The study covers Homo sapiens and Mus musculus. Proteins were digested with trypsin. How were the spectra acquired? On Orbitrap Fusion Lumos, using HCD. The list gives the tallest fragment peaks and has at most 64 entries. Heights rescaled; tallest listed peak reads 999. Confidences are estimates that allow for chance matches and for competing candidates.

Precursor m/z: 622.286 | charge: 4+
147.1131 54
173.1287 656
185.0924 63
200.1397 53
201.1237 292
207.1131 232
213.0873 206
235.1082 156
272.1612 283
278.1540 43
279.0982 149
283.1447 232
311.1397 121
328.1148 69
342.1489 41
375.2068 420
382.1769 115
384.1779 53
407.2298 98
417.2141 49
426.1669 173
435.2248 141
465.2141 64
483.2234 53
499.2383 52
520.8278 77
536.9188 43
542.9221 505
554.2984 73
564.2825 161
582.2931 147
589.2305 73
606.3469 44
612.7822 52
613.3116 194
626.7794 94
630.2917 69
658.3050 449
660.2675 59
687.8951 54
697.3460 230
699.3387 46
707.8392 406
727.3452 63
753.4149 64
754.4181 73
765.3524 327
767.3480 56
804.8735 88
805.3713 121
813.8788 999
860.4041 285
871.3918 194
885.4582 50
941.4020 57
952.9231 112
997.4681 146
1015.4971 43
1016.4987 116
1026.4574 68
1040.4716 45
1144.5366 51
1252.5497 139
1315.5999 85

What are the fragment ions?
147.1131: y1
278.1540: y2
375.2068: y3
697.3460: y7
860.4041: y8
997.4681: y9
499.2383: y9^2
1144.5366: y10
1315.5999: y12
658.3050: y12^2
707.8392: y13^2
765.3524: y14^2
542.9221: y15^3
871.3918: y16^2
952.9231: y17^2
1026.4574: y18^2
201.1237: b2
272.1612: b3
435.2248: b4
582.2931: b5
805.3713: y15-17^2
417.2141: b4-18
564.2825: b5-18
727.3452: b6-18
173.1287: a2
407.2298: a4
554.2984: a5
185.0924: internal-DP-28
207.1131: internal-AY-28
213.0873: internal-DP
235.1082: internal-AY
279.0982: internal-YD
283.1447: internal-YF-28
311.1397: internal-YF
328.1148: internal-DPD
382.1769: internal-AYF
426.1669: internal-FYD
483.2234: internal-PDVGN
589.2305: internal-YFYD
630.2917: internal-PDVGNF

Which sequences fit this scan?
TVAYFYDPDVGNFHYGAGHPMK - confident, 99%

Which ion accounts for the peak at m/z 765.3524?
m/z 765.3524, ion y14^2, the last 14 residues (DVGNFHYGAGHPMK), charge 2+.

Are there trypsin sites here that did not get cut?
Count: 0.

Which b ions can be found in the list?
b2, b3, b4 and b5.

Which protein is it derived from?
Histone deacetylase 3 (HDAC3, O15379, Homo sapiens), residues 4 to 25 (not unique: other genes encoding it, 1).